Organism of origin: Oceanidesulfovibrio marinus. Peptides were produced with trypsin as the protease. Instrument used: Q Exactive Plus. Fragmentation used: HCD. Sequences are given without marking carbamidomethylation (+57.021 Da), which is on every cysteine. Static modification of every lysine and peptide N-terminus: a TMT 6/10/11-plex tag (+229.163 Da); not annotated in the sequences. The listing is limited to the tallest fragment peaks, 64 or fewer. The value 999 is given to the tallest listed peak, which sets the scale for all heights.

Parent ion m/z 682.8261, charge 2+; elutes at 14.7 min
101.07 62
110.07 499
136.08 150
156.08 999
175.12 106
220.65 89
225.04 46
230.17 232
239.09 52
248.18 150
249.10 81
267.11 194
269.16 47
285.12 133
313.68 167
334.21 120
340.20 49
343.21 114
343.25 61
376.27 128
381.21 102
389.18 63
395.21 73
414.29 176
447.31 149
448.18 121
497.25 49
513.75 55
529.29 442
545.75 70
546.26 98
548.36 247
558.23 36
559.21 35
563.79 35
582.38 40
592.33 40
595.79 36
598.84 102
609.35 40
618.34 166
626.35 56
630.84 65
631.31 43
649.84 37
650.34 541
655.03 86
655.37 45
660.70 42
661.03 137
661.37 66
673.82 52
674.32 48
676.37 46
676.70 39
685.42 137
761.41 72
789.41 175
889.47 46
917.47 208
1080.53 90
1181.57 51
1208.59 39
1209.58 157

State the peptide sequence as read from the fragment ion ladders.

Precursor neutral mass is 1363.638 Da (m/z 682.8261, charge state 2+).

Start at 19.018 (water plus a proton) and follow the y series from the C-terminus:
y1 156.08: +137.06 = H
y2 285.12: +129.04 = E
y3 448.18: +163.06 = Y
From the end of the y ladder to the whole peptide (MH+): 916.46 = unidentified residues

With a proton (1.007) as the starting point, the b ladder from the N-terminus reads:
b 529.29: +528.28 = unidentified residues
b 626.35: +97.06 = P
b 789.41: +163.06 = Y
b 917.47: +128.06 = Q
b 1080.53: +163.06 = Y
b 1209.58: +129.05 = E
Delta mass, final b ion to full peptide (MH+ minus water): 137.05 = H

Result: [gap 528.28]PYQYEH, incomplete where a mass is shown.

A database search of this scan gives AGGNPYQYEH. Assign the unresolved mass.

- [TMT6plex]-AGGN: calculated 528.286, observed 528.28
Peptide mass: 1363.636 Da (calculated).

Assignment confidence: near certain
Interpreted peaks: 156.08 [y1], 285.12 [y2], 448.18 [y3], 529.29 [b4], 626.35 [b5], 789.41 [b6], 917.47 [b7], 1080.53 [b8], 1209.58 [b9], 267.11 [y2-H2O], 558.23 [y4-H2O], 559.21 [y4-NH3], 761.41 [a6], 889.47 [a7], 1181.57 [a9], 673.82 [prec-H2O(2+)], 674.32 [prec-NH3(2+)], 389.18 [internal-PYQ], 101.07 [immonium Q], 110.07 [immonium H], 136.08 [immonium Y], 230.17 [intact tag]